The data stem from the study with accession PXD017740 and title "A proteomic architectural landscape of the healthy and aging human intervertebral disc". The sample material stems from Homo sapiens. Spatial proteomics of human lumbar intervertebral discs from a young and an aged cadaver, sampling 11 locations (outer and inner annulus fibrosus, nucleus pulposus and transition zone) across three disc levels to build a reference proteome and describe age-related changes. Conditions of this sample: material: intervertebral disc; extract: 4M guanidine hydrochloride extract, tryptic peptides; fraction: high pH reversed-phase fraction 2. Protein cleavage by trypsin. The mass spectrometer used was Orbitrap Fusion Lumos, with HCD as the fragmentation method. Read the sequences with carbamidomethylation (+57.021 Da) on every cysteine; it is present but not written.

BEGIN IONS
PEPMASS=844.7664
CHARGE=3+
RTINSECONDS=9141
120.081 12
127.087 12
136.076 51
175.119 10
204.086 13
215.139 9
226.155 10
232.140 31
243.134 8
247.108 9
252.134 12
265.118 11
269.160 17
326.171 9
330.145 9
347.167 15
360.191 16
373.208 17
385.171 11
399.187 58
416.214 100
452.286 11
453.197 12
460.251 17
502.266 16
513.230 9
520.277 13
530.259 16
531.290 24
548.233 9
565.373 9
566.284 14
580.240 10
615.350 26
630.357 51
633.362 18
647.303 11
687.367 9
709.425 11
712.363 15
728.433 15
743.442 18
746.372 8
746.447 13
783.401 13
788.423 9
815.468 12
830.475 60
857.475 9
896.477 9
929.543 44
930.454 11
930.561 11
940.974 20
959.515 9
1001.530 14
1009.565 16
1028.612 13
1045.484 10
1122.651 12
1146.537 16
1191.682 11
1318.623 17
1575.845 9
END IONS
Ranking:
* YTIAALLSPYSYSTTAVVTNPK[+43.0058]E [0.40]
* none of these [0.60]
Neutral mass: 2531.277 Da
Explained peaks: 136.08 imm(Y); 247.11 b2-18; 265.12 b2; 360.19 b3-18; 373.21 internal TTAV; 399.19 y3-17; 416.21 y3; 453.20 internal YSTT; 502.27 b5-18; 513.23 y4-17; 520.28 b5; 530.26 y4; 615.35 b6-18; 633.36 b6; 712.36 y6-18; 728.43 b7-18; 746.45 b7; 815.47 b8-18; 1001.53 y9